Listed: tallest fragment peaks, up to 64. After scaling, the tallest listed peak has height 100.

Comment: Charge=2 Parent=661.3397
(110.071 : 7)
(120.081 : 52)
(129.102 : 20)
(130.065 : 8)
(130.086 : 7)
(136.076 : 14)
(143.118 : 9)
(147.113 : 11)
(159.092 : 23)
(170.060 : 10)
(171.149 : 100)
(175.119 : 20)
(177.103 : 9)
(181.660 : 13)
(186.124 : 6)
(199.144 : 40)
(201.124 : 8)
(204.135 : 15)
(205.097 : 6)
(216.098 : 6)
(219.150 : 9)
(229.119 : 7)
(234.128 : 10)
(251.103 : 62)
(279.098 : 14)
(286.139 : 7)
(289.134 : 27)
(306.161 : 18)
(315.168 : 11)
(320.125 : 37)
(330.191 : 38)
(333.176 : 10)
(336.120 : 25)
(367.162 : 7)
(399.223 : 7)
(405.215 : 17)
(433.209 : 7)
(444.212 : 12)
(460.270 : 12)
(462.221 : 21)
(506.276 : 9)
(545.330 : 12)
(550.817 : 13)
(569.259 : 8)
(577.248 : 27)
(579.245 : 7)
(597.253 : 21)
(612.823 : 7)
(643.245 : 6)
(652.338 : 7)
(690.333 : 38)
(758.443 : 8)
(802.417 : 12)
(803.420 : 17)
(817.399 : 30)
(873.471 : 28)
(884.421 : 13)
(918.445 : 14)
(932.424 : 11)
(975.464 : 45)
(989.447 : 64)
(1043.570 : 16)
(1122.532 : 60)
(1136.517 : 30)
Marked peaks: 120.081 -> Imm-F, 129.102 -> y1-H2O+, 130.086 -> y1-NH3+, 147.113 -> y1+, 171.149 -> a2+, 186.124 -> y2-H2O+, 199.144 -> b2+, 204.135 -> y2+, 286.139 -> internal GDI, 315.168 -> y3-H2O+, 320.125 -> internal FGD, 333.176 -> y3+, 399.223 -> internal GDIL, 433.209 -> internal FGDI, 444.212 -> y4-H2O+, 462.221 -> y4+, 577.248 -> y5+, 690.333 -> y6+, 803.420 -> y7+, 918.445 -> y8+, 975.464 -> y9+, 1122.532 -> y10+
Match: VVFGDILDEEGK with an M+1 precursor (90%); DYGIDNVADLVK (5%)
Another sequence also explains some of the peaks.
Mods: none | Theoretical neutral mass: 1319.6609 Da | Intensity explained: 45% | Bonds covered: 10 of 11
Looks chimeric with: WFGDGNADWVR, charge 2, m/z 661.80; its peaks: 175.119 -> y1+, 460.270 -> y3+, 817.399 -> y7+, 932.424 -> y8+, 989.447 -> y9+, 1136.517 -> y10+

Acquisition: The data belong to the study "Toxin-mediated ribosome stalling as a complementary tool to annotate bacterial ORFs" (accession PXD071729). The sample is from Mycobacterium tuberculosis H37Rv. Protease: trypsin. The instrument used was Orbitrap Eclipse.